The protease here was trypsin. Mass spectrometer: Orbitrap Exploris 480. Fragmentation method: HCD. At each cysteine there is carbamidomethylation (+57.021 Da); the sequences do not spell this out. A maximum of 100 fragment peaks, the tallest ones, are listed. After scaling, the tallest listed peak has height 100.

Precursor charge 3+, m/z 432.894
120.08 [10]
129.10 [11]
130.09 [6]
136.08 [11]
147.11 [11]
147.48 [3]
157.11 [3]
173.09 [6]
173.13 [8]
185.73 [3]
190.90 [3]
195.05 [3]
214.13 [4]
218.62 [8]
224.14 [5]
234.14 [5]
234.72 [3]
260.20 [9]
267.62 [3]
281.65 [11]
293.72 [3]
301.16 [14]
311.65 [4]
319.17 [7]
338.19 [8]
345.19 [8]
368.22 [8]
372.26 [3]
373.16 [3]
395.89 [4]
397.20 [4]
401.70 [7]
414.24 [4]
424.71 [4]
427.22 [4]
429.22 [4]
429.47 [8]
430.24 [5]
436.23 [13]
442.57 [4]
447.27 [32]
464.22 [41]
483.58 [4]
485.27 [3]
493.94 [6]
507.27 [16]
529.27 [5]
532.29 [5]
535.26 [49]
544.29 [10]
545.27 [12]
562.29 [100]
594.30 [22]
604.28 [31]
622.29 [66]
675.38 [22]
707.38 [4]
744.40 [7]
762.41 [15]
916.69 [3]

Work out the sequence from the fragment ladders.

Precursor m/z = 432.894, charge = 3+, neutral mass = 1295.660 Da.

y ions read from the C-terminal end; the starting point is water plus a proton (19.018):
y1 147.11: +128.09 = K
y2 234.14: +87.03 = S
y4 447.27: +213.13 = possibly G + R, or N + V (order not shown)
y5 562.29: +115.02 = tentatively D
y6 675.38: +113.09 = L/I
y7 762.41: +87.03 = S
From the final y ion to the whole peptide (MH+): 534.26 = a gap, not read here

b fragments, read from the N-terminus, starting with one proton (1.007):
b2 214.13: +213.12 = possibly G + R, or N + V (order not shown)
b3 301.16: +87.03 = S
b4 464.22: +163.06 = Y
b5 535.26: +71.04 = A
b6 622.29: +87.03 = S

That gives [gap 213.12]SYASL[gap 115.02][gap 213.13]SK; these steps do not settle the rest. Each L may be isoleucine.

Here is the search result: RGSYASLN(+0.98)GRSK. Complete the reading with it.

Gap 213.12 -> RG (213.123)
Gap 115.02 -> N(+0.98) (115.027)
Gap 213.13 -> GR (213.123)
Its calculated mass is 1295.658 Da, and the precursor gives 1295.660.

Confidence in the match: 99%
Marked peaks: 562.29 -> y5, 622.29 -> b6, 535.26 -> b5, 464.22 -> b4, 447.27 -> y4, 604.28 -> b6-18, 594.30 -> a6, 675.38 -> y6, 507.27 -> a5, 762.41 -> y7, 301.16 -> b3, 436.23 -> a4, 545.27 -> y5-17, 129.10 -> y1-18, 147.11 -> y1, 281.65 -> y5^2, 136.08 -> immonium Y, 544.29 -> y5-18, 338.19 -> y6^2, 744.40 -> y7-18, 130.09 -> y1-17, 234.14 -> y2, 224.14 -> y4^2, 430.24 -> y4-17, 311.65 -> b6^2, 214.13 -> b2